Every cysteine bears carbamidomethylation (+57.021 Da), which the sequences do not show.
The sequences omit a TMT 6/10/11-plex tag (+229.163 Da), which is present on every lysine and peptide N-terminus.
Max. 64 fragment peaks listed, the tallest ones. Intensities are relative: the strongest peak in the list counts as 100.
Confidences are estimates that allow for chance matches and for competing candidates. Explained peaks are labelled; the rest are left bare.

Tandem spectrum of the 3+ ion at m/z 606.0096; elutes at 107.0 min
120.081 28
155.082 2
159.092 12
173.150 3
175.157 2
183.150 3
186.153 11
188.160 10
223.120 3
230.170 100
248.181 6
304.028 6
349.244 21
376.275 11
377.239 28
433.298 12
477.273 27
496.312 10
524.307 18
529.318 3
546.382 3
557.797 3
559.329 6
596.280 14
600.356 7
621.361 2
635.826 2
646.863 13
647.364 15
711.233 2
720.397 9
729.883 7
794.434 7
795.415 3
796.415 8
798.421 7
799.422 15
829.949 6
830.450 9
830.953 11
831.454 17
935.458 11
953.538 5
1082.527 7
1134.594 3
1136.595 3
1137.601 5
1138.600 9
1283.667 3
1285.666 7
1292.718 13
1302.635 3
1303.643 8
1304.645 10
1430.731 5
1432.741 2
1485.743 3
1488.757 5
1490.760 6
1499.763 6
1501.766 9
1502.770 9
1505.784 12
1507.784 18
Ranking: no reliable match

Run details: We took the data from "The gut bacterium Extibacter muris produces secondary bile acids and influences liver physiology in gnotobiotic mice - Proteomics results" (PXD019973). The sample is from Mus musculus. The sample: material: liver. Enzyme used for proteolysis: trypsin. Acquisition instrument: Q Exactive HF.